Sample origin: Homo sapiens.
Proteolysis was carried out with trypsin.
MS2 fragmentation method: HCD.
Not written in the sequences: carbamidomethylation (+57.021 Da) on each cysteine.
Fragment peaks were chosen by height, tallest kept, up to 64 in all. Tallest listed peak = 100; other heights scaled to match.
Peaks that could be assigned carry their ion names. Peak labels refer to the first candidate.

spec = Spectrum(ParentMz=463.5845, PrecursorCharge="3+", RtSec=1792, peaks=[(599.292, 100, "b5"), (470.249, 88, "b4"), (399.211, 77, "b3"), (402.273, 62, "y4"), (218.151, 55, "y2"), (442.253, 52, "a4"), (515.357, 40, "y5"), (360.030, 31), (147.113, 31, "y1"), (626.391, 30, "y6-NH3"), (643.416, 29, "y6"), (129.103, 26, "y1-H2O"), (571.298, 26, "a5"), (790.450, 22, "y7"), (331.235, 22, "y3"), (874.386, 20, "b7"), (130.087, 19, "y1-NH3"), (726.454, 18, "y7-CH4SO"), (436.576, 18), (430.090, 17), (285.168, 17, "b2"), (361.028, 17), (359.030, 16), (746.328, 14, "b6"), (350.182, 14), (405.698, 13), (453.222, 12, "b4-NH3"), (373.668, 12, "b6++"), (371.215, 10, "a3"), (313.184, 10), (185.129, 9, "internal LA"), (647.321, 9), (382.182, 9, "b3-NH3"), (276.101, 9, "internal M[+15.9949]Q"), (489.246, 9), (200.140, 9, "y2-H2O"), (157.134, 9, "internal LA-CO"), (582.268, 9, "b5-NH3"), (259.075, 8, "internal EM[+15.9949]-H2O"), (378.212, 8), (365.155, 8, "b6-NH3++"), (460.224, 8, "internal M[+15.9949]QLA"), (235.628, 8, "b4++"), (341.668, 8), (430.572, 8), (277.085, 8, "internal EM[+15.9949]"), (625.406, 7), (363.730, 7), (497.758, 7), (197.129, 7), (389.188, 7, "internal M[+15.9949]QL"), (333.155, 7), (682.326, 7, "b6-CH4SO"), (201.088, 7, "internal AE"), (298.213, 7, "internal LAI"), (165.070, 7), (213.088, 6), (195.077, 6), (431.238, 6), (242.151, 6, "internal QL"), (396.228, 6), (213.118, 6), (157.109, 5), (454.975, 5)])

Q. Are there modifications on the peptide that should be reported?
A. Modified: yes (oxidation on M6).

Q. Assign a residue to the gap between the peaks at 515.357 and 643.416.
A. gap=128.059; residue=glutamine (Q); residue mass=128.059

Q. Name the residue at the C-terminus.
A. Lysine, K.

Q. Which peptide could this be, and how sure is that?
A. RQNAEM[+15.9949]QLAIAK
How sure: near certain
Alternative assignments: nothing close